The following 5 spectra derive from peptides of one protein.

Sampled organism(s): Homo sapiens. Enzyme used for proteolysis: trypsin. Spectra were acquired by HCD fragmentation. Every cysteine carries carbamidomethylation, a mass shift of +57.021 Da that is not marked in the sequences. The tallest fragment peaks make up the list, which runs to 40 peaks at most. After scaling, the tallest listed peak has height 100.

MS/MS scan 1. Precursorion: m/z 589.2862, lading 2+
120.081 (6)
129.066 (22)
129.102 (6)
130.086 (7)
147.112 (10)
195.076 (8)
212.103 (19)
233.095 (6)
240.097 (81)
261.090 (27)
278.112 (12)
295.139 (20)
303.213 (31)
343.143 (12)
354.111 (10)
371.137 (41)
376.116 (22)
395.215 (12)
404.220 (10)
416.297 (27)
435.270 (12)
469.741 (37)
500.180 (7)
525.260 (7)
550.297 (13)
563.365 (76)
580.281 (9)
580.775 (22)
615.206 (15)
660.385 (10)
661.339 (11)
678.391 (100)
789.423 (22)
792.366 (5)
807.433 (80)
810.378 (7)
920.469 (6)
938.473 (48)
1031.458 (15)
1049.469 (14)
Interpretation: [-17.0265]-QQMEDFLRK
How sure: high, 99%
Identified fragments:
120.081 (6) [imm F]
129.066 (22) [?]
129.102 (6) [y1-H2O]
130.086 (7) [y1-NH3]
147.112 (10) [y1]
195.076 (8) [?]
212.103 (19) [a2]
233.095 (6) [internal ME-CO]
240.097 (81) [b2]
261.090 (27) [internal ME]
278.112 (12) [?]
295.139 (20) [?]
303.213 (31) [y2]
343.143 (12) [a3]
354.111 (10) [b3-NH3]
371.137 (41) [b3]
376.116 (22) [internal MED]
395.215 (12) [y6-H2O²⁺]
404.220 (10) [y6²⁺]
416.297 (27) [y3]
435.270 (12) [?]
469.741 (37) [y7²⁺]
500.180 (7) [b4]
525.260 (7) [y8-NH3²⁺]
550.297 (13) [?]
563.365 (76) [y4]
580.281 (9) [p-H2O²⁺]
580.775 (22) [p-NH3²⁺]
615.206 (15) [b5]
660.385 (10) [y5-H2O]
661.339 (11) [?]
678.391 (100) [y5]
789.423 (22) [y6-H2O]
792.366 (5) [?]
807.433 (80) [y6]
810.378 (7) [?]
920.469 (6) [y7-H2O]
938.473 (48) [y7]
1031.458 (15) [b8]
1049.469 (14) [?]

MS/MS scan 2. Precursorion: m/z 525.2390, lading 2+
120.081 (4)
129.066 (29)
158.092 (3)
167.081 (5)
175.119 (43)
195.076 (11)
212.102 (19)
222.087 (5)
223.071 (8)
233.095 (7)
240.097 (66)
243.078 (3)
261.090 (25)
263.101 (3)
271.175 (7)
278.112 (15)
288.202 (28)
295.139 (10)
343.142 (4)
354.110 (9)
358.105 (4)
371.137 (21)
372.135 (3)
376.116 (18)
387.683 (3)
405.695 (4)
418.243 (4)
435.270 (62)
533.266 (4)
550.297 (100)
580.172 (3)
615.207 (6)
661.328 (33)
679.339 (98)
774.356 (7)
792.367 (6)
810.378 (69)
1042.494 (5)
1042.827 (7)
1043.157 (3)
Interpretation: [-17.0265]-QQMEDFLR
How sure: high, 99%
Identified fragments:
120.081 (4) [imm F]
129.066 (29) [?]
158.092 (3) [y1-NH3]
167.081 (5) [?]
175.119 (43) [y1]
195.076 (11) [?]
212.102 (19) [a2]
222.087 (5) [b2-H2O]
223.071 (8) [b2-NH3]
233.095 (7) [internal ME-CO]
240.097 (66) [b2]
243.078 (3) [internal ME-H2O]
261.090 (25) [internal ME]
263.101 (3) [internal DF]
271.175 (7) [y2-NH3]
278.112 (15) [?]
288.202 (28) [y2]
295.139 (10) [?]
343.142 (4) [a3]
354.110 (9) [b3-NH3]
358.105 (4) [internal MED-H2O]
371.137 (21) [b3]
372.135 (3) [?]
376.116 (18) [internal MED]
387.683 (3) [?]
405.695 (4) [y6²⁺]
418.243 (4) [y3-NH3]
435.270 (62) [y3]
533.266 (4) [y4-NH3]
550.297 (100) [y4]
580.172 (3) [?]
615.207 (6) [b5]
661.328 (33) [y5-H2O]
679.339 (98) [y5]
774.356 (7) [?]
792.367 (6) [y6-H2O]
810.378 (69) [y6]
1042.494 (5) [?]
1042.827 (7) [?]
1043.157 (3) [?]

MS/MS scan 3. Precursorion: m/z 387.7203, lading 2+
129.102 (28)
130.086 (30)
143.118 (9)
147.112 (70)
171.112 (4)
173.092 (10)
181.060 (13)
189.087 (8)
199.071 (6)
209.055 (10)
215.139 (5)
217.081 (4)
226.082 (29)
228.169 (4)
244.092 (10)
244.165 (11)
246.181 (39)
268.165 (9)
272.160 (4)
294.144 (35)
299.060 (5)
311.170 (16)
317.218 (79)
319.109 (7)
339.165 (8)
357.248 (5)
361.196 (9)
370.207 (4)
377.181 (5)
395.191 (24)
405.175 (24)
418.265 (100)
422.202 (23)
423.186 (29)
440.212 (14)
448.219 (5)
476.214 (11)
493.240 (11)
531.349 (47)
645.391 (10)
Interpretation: ENLTAVK
How sure: high, 99%
Identified fragments:
129.102 (28) [y1-H2O]
130.086 (30) [y1-NH3]
143.118 (9) [internal AV-CO]
147.112 (70) [y1]
171.112 (4) [internal AV]
173.092 (10) [internal TA]
181.060 (13) [?]
189.087 (8) [?]
199.071 (6) [?]
209.055 (10) [?]
215.139 (5) [internal LT]
217.081 (4) [?]
226.082 (29) [b2-H2O]
228.169 (4) [y2-H2O]
244.092 (10) [b2]
244.165 (11) [?]
246.181 (39) [y2]
268.165 (9) [?]
272.160 (4) [internal TAV]
294.144 (35) [?]
299.060 (5) [?]
311.170 (16) [?]
317.218 (79) [y3]
319.109 (7) [?]
339.165 (8) [b3-H2O]
357.248 (5) [?]
361.196 (9) [?]
370.207 (4) [?]
377.181 (5) [?]
395.191 (24) [?]
405.175 (24) [?]
418.265 (100) [y4]
422.202 (23) [?]
423.186 (29) [?]
440.212 (14) [b4-H2O]
448.219 (5) [?]
476.214 (11) [?]
493.240 (11) [?]
531.349 (47) [y5]
645.391 (10) [y6]

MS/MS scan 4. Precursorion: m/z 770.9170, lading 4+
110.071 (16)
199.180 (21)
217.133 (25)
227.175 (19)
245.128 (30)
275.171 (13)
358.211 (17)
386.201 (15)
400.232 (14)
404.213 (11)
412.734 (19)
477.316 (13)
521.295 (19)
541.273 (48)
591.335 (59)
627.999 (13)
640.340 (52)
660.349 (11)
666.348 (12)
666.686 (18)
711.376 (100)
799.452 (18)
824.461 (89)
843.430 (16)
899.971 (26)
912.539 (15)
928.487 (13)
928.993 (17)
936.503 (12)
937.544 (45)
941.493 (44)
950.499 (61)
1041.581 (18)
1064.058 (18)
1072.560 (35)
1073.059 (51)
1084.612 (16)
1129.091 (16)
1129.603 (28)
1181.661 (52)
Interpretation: LLLHHANIESANKDELTPFLLAVHEQK
How sure: high, 99%
Identified fragments:
110.071 (16) [imm H]
199.180 (21) [a2]
217.133 (25) [internal PF-CO]
227.175 (19) [b2]
245.128 (30) [internal PF]
275.171 (13) [y2]
358.211 (17) [internal PFL]
386.201 (15) [y3-H2O]
400.232 (14) [b7²⁺]
404.213 (11) [y3]
412.734 (19) [y7²⁺]
477.316 (13) [b4]
521.295 (19) [b9²⁺]
541.273 (48) [y4]
591.335 (59) [y10²⁺]
627.999 (13) [y16³⁺]
640.340 (52) [y5]
660.349 (11) [?]
666.348 (12) [b18³⁺]
666.686 (18) [b18³⁺ 13C]
711.376 (100) [y6]
799.452 (18) [b7]
824.461 (89) [y7]
843.430 (16) [b15²⁺]
899.971 (26) [b16²⁺]
912.539 (15) [b8]
928.487 (13) [?]
928.993 (17) [?]
936.503 (12) [?]
937.544 (45) [y8]
941.493 (44) [y16²⁺]
950.499 (61) [b17²⁺]
1041.581 (18) [b9]
1064.058 (18) [b19-NH3²⁺]
1072.560 (35) [b19²⁺]
1073.059 (51) [b19²⁺ 13C]
1084.612 (16) [y9]
1129.091 (16) [b20²⁺]
1129.603 (28) [b20²⁺ 13C]
1181.661 (52) [y10]

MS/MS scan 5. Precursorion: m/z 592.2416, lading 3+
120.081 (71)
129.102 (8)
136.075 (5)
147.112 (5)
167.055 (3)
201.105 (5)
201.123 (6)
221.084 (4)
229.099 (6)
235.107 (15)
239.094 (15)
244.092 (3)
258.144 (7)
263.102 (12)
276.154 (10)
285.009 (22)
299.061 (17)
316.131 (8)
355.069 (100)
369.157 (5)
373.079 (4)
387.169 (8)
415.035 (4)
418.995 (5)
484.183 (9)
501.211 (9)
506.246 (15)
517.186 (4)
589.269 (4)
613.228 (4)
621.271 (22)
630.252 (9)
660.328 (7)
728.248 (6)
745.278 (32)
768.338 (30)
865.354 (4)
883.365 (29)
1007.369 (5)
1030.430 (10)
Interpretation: PMSANEDFDFDTEEK
How sure: high, 99%
Identified fragments:
120.081 (71) [imm F]
129.102 (8) [y1-H2O]
136.075 (5) [?]
147.112 (5) [y1]
167.055 (3) [?]
201.105 (5) [a2]
201.123 (6) [?]
221.084 (4) [?]
229.099 (6) [b2]
235.107 (15) [internal DF-CO]
239.094 (15) [?]
244.092 (3) [internal NE]
258.144 (7) [y2-H2O]
263.102 (12) [internal DF]
276.154 (10) [y2]
285.009 (22) [?]
299.061 (17) [?]
316.131 (8) [b3]
355.069 (100) [?]
369.157 (5) [b4-H2O]
373.079 (4) [?]
387.169 (8) [b4]
415.035 (4) [?]
418.995 (5) [?]
484.183 (9) [b5-NH3]
501.211 (9) [b5]
506.246 (15) [y4]
517.186 (4) [?]
589.269 (4) [?]
613.228 (4) [b6-NH3]
621.271 (22) [y5]
630.252 (9) [b6]
660.328 (7) [?]
728.248 (6) [b7-NH3]
745.278 (32) [b7]
768.338 (30) [y6]
865.354 (4) [y7-H2O]
883.365 (29) [y7]
1007.369 (5) [b9]
1030.430 (10) [y8]

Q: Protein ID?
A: Putative ankyrin repeat domain-containing protein 26-like protein (ANKRD26P1, Q6NSI1).

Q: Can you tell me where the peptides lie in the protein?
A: LLLHHANIESANKDELTPFLLAVHEQK (168-194), QQMEDFLR (195-202), QQMEDFLRK (195-203), ENLTAVK (206-212), PMSANEDFDFDTEEK (278-292).

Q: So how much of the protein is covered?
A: Residue count: 58 covered of 321 total (18%).